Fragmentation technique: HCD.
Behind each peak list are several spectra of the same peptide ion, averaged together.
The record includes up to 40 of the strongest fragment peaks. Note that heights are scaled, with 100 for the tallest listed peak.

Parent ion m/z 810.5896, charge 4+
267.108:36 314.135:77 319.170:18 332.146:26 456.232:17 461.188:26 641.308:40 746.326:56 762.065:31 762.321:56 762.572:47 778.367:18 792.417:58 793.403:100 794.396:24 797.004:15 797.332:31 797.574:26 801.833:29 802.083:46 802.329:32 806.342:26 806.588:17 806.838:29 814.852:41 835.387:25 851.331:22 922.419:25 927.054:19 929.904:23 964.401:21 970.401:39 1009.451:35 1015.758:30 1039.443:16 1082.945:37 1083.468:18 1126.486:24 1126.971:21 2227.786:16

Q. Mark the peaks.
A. 319.17: y3; 456.23: y4; 641.31: y6; 778.37: y7; 835.39: y8; 922.42: y9; 1009.45: y10; 746.33: y16²⁺; 814.85: y17²⁺; 1039.44: y21²⁺; 1082.95: y22²⁺; 1126.49: y23²⁺; 797.00: y24³⁺; 927.05: y28³⁺; 1015.76: y30³⁺; 762.07: y30⁴⁺; 332.15: b3; 461.19: b4; 851.33: b8; 802.33: b24³⁺; 314.14: b3-H2O; 797.33: b15-H2O²⁺; 267.11: int. HE; 762.32: y30⁴⁺ 13C; 762.57: y30⁴⁺ 13C2; 1126.97: y23²⁺ 13C

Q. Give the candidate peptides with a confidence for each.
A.
  GHHESSSEHSSGYTQHGSGSGHSSGHGQHGSR (confidence 99%)